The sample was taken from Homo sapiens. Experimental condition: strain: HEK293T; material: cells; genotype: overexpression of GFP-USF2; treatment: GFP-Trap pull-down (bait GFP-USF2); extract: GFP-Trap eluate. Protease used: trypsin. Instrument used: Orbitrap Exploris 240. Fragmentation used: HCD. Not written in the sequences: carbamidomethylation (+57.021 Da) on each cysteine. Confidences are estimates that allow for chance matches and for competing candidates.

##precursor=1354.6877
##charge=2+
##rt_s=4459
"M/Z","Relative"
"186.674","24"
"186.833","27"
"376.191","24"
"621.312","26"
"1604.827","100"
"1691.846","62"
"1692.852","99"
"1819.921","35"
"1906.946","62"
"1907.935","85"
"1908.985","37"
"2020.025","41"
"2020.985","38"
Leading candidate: FLDALELSQSPMLLELMTEVLCR (high)
Calculated monoisotopic mass: 2707.3635 Da
Observed mass: 2707.361 Da
Peak assignments:
| m/z | ion |
|---|---|
| 1604.827 | y13 |
| 1691.846 | y14 |
| 1819.921 | y15 |
| 1906.946 | y16 |
| 2020.025 | y17 |
| 376.191 | b3 |
| 1692.852 | y14+i |
| 1907.935 | y16+i |